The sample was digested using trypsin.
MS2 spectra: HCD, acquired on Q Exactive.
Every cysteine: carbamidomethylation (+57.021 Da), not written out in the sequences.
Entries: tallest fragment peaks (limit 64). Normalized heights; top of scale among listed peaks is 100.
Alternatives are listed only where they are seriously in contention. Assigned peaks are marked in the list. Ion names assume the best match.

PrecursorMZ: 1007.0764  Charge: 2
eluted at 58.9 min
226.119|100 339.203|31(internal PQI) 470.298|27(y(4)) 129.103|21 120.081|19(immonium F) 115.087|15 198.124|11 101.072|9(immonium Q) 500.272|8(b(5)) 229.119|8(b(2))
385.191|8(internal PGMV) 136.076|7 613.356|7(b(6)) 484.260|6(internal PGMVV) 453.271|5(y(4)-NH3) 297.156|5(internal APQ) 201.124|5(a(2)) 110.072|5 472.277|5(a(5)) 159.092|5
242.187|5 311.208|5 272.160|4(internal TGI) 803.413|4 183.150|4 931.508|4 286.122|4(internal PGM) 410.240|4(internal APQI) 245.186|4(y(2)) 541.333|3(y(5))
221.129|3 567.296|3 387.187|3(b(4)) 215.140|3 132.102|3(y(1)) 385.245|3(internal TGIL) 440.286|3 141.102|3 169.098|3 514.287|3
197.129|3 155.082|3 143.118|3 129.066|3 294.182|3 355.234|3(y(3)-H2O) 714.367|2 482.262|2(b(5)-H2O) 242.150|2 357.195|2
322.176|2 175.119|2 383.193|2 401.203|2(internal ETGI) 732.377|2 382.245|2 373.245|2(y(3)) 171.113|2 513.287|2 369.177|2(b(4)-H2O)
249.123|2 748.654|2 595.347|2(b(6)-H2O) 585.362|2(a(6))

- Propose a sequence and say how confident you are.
  VETGILKPGMVVTFAPQIL
How sure: confident
Other contenders: n/a